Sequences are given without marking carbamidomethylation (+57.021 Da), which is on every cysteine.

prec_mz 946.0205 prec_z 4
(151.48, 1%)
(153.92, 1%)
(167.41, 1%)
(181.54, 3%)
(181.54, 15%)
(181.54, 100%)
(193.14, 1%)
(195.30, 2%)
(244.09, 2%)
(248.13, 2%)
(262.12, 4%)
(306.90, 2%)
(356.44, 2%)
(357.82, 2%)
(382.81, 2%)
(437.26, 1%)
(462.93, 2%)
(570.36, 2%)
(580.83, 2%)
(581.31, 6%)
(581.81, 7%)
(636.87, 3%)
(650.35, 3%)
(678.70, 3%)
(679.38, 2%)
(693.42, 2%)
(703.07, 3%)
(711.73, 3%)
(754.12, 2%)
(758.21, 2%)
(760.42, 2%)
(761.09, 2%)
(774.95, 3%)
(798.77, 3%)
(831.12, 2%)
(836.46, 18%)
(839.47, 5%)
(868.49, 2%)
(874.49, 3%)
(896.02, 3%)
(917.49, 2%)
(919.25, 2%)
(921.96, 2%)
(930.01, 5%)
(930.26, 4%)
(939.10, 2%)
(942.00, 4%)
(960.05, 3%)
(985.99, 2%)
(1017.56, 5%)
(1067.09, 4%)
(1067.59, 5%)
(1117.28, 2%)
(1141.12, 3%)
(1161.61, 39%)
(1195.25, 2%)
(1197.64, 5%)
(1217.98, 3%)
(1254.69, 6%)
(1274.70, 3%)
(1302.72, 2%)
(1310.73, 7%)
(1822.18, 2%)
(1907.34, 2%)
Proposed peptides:
* VATGKLPINHQIIYQ[Deamidated]LQDVFNLLPDVSLQEFVK, probability 0.85
* none of these, probability 0.15
PTMs: deamidation on Q15; Calculated mass: 3780.0502 Da; Error: +0.7 ppm; Intensity explained: 39%; Bond coverage: 13 of 32; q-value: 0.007; Residues whose order the peaks leave open: V1-L6, P7-I12, F20-N21, P24-L28, Q29-K33
Assigned peaks:
- 570.36: b6
- 581.31: y10^2+
- 581.81: y10^2+ M+1
- 636.87: b12^2+
- 650.35: y5
- 678.70: b18^3+
- 693.42: b13^2+
- 711.73: b19^3+
- 774.95: b14^2+
- 798.77: b21^3+
- 836.46: b22^3+
- 839.47: b15^2+
- 874.49: y15^2+
- 896.02: b16^2+
- 960.05: b17^2+
- 1017.56: b18^2+
- 1067.09: b19^2+
- 1067.59: b19^2+ M+1
- 1161.61: y10
- 1197.64: b21^2+
- 1274.70: y11
- 1310.73: b23^2+

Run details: The sample under study is from Homo sapiens. Sample conditions: strain: HCT116; material: cells; genotype: RPN11 biotin-TEV tagged knock-in; treatment: in situ SDA UV crosslinking. Proteolysis was carried out with trypsin. These spectra were measured on Orbitrap Eclipse.